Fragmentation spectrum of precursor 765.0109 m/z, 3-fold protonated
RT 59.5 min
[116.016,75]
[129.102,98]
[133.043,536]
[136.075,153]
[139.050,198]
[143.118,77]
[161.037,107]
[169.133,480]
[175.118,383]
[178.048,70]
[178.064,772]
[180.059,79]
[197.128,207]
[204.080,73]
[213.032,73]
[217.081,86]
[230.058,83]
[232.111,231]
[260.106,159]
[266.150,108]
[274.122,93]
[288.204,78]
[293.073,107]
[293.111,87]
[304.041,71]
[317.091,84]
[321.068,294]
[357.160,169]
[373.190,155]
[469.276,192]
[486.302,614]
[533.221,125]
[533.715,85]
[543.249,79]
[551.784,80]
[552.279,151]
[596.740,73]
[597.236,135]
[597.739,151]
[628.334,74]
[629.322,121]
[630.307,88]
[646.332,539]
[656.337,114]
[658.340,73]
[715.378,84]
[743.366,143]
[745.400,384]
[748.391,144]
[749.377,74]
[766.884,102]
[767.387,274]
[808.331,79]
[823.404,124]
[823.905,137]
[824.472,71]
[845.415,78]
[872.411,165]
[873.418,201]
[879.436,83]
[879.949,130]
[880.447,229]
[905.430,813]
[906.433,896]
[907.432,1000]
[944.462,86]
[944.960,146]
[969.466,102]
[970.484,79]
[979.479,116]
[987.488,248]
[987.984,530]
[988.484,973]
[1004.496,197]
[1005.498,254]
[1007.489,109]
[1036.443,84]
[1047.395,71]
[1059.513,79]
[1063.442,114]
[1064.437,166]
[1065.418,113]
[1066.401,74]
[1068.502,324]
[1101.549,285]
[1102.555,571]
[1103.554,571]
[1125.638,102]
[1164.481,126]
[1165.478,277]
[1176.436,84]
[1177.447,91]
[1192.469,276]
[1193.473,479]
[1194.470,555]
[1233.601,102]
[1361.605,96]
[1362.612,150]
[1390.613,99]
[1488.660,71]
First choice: C[Carbamidomethyl]C[Carbamidomethyl]SELRQEEPVC[Carbamidomethyl]VC[Carbamidomethyl]PTLR
Reliability: confident
Runners-up: -
Mods: carbamidomethylation on C1, carbamidomethylation on C2, carbamidomethylation on C12 and carbamidomethylation on C14; Share of listed intensity explained: 34%; Bond coverage: 9 of 17; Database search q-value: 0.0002; Neutral mass: 2292.011 Da
Fragment ions:
ion	m/z
y1	175.118
y2	288.204
y4	486.302
y5	646.332
y6	745.400
y7	905.430
y8	1004.496
y9	1101.549
b2	321.068
b9	1192.469
b9++	596.740
y4-NH3	469.276
a1	133.043
a2	293.073
a9	1164.481
internal PVC[Carbamidomethyl]	357.160
internal RQEE	543.249
y7 M+1	906.433
y7 M+2	907.432

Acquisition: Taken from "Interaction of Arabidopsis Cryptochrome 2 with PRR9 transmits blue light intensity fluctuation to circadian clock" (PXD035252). Species: Arabidopsis thaliana. Sample details: genotype: PRR9:PRR9-GFP transgenic; material: seedlings; treatment: blue light 40 µmol m-2 s-1; time: 5 h blue light from ZT0 (ZT5); medium: MS medium with 3% sucrose; extract: GFP-Trap immunoprecipitation of PRR9-GFP, on-bead trypsin digest. Enzyme: trypsin. The measurements used Orbitrap Fusion Lumos as the mass spectrometer and HCD for fragmentation.